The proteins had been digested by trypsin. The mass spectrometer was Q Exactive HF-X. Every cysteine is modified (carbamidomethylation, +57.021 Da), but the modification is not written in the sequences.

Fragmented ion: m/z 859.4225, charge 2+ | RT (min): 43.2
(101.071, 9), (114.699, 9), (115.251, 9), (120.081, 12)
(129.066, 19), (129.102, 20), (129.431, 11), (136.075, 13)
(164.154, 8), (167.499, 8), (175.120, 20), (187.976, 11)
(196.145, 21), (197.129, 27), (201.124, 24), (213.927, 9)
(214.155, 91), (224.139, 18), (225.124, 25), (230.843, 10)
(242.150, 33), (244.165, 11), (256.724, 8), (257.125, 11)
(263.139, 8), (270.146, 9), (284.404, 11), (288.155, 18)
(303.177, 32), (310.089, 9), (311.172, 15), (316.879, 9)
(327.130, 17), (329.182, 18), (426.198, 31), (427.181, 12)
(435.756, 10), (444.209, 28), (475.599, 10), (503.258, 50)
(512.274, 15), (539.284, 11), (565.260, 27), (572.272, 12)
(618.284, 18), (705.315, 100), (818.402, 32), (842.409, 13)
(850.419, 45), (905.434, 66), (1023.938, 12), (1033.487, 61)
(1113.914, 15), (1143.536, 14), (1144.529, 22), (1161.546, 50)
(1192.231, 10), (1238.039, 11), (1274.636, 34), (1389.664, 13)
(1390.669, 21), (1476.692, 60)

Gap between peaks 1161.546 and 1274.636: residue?
The gap is 113.090, which matches leucine or isoleucine (L/I), residue mass 113.084.

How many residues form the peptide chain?
Peptide length = 15 residues.

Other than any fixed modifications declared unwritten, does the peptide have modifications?
Yes, it bears deamidation on N4.

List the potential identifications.
1) QISN[Deamidated]LQQSISDAEQR: 0.99

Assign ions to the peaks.
- a(1), 101.071
- y(1), 175.120
- internal IS, 201.124
- a(2), 214.155
- b(2)-H2O, 224.139
- b(2)-NH3, 225.124
- b(2), 242.150
- internal QQ, 257.125
- internal SIS-H2O, 270.146
- internal SIS, 288.155
- y(2), 303.177
- b(3)-H2O, 311.172
- b(3), 329.182
- b(4)-H2O, 426.198
- b(4)-NH3, 427.181
- b(4), 444.209
- y(4), 503.258
- b(5)-H2O, 539.284
- y(10)-H2O^2, 572.272
- y(5), 618.284
- y(6), 705.315
- y(7), 818.402
- precursor-H2O^2, 850.419
- y(8), 905.434
- y(9), 1033.487
- y(10)-H2O, 1143.536
- y(10)-NH3, 1144.529
- y(10), 1161.546
- y(11), 1274.636
- y(12), 1389.664
- y(12) iso1, 1390.669
- y(13), 1476.692

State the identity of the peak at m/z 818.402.
The identity of the m/z 818.402 peak is y(7): the last 7 residues (ISDAEQR), charge 1+.